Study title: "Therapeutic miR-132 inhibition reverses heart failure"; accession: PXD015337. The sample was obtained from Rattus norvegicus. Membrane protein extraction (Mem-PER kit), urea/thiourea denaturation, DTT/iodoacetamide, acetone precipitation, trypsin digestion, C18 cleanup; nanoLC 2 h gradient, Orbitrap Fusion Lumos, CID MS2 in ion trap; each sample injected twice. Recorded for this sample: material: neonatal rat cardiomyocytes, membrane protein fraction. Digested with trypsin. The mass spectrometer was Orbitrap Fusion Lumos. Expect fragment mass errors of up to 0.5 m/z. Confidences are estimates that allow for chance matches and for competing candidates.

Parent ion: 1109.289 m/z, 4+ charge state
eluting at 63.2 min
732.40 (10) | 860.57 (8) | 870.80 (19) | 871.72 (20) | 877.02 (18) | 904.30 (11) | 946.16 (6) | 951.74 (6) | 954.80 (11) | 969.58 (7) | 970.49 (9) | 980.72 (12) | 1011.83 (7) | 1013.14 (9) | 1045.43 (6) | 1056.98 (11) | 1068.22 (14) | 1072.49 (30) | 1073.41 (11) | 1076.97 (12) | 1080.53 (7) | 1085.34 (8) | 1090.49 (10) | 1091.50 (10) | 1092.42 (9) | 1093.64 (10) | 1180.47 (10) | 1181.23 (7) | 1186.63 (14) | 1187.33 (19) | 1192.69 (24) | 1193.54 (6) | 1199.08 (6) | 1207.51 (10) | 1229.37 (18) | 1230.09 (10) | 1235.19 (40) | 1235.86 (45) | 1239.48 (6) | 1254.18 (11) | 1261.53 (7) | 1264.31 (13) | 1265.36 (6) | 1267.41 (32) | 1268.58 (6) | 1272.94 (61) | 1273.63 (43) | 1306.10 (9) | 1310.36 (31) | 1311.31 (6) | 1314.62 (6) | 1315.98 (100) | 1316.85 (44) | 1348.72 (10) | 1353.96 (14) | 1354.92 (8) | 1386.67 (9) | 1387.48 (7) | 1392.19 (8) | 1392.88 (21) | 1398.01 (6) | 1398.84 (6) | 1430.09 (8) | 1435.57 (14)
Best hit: QVESKDNEGEAKDLPAETLETQNTPNVVEAHSIQLENDEI
Reliability: probable
Modified residues: none; Bonds covered: 10 of 39; Measured neutral mass: 4433.127 Da; Residues whose order the peaks leave open: Q1-A11, K12-P15, A16-Q22, P25-I33, N37-D38, E39-I40
Annotated peaks:
mz,ion
732.40,y6
860.57,y7
1398.01,y25++
1187.33,b11
1207.51,b22++
1264.31,b23++
1314.62,b24++
877.02,b24+++
1235.19,b34+++
1272.94,b35+++
1315.98,b36+++
1392.19,b38+++
1180.47,y10-NH3
970.49,b9-NH3